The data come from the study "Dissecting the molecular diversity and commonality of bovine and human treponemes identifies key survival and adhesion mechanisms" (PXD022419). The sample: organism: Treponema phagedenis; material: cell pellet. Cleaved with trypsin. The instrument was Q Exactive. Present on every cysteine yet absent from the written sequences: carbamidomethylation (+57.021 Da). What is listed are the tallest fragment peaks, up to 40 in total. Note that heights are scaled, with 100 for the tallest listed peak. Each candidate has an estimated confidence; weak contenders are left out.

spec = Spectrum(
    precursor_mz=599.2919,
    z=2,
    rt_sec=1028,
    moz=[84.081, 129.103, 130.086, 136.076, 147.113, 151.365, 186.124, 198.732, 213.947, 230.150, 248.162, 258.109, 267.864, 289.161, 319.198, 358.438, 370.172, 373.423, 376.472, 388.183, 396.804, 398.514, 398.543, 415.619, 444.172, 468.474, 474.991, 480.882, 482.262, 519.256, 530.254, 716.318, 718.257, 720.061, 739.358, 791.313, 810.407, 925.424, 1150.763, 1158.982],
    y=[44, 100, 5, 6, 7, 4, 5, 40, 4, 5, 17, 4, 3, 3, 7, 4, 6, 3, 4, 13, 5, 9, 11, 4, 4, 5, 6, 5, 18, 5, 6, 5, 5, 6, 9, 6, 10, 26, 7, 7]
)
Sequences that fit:
  SGKDAAADYATK (0.99)
Modified residues: none
Formula: C50H80N14O20
Precursor error: +1.6 ppm
Share of listed intensity explained: 65%
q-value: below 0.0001
Observed mass: 1196.569 Da
Residues the ladder does not order: S1-K3, A7-D8
Fragment ions: 129.103 -> y1-H2O; 84.081 -> imm(K-NH3); 925.424 -> y9; 482.262 -> y4; 248.162 -> y2; 388.183 -> b4; 810.407 -> y8; 739.358 -> y7; 319.198 -> y3; 147.113 -> y1; 370.172 -> b4-H2O; 530.254 -> b6; 136.076 -> imm(Y); 130.086 -> y1-NH3; 230.150 -> y2-H2O; 716.318 -> b8; 258.109 -> internal-DAA